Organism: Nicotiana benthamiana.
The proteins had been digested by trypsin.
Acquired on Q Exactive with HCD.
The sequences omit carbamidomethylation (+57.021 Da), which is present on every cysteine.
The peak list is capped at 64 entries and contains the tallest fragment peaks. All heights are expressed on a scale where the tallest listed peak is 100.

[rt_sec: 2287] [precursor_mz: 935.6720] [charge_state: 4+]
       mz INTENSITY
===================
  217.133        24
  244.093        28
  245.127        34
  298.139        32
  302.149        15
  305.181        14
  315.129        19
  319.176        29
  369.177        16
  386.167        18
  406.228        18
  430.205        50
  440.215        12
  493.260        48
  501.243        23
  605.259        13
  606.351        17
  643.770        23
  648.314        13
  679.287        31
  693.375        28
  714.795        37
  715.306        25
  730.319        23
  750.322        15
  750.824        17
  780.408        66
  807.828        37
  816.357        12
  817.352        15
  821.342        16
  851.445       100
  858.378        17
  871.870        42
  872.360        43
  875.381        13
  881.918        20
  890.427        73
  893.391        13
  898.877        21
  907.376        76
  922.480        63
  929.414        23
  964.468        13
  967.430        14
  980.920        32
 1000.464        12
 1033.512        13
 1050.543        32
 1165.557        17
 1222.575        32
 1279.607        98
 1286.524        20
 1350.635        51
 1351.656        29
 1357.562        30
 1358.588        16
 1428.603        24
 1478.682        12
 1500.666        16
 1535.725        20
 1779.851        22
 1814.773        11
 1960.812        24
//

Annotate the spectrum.
217.133 (internal-FP-CO), 244.093 (internal-DQ), 245.127 (internal-FP), 298.139 (b3), 302.149 (internal-PFG), 305.181 (y3), 315.129 (internal-ADQ), 369.177 (b4), 386.167 (internal-AADQ), 406.228 (y4), 430.205 (internal-PFGQ), 440.215 (b5), 493.260 (y5), 501.243 (internal-PFGQA), 606.351 (y6), 643.770 (b11^2+), 679.287 (b12^2+), 693.375 (y7), 714.795 (b13^2+), 750.322 (b14^2+), 750.824 (b14^2+ isotope), 780.408 (y8), 807.828 (b15^2+), 851.445 (y9), 871.870 (b16^2+), 881.918 (y19-NH3^2+), 890.427 (y19^2+), 898.877 (b17-NH3^2+), 907.376 (b17^2+), 922.480 (y10), 980.920 (b18^2+), 1033.512 (y11-NH3), 1050.543 (y11), 1165.557 (y12), 1222.575 (y13), 1279.607 (y14), 1286.524 (b11), 1350.635 (y15), 1357.562 (b12), 1428.603 (b13), 1478.682 (y16), 1500.666 (y30^2+), 1535.725 (y17), 1779.851 (y19), 1960.812 (b18)

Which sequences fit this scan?
* APEAAWNHDM[Oxidation]FAAADQAFPFGQAGGDQAASSISTGTK (strong)

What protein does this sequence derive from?
ALY protein (aly, Q68VB5), residues 58 to 94.

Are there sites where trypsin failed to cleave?
It has none.

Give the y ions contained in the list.
y3, y4, y5, y6, y7, y8, y9, y10, y11, y12, y13, y14, y15, y16, y17, y19 and y30.

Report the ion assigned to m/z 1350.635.
m/z 1350.635 is assigned as y15, that is, the last 15 residues (AGGDQAASSISTGTK), charge 1+.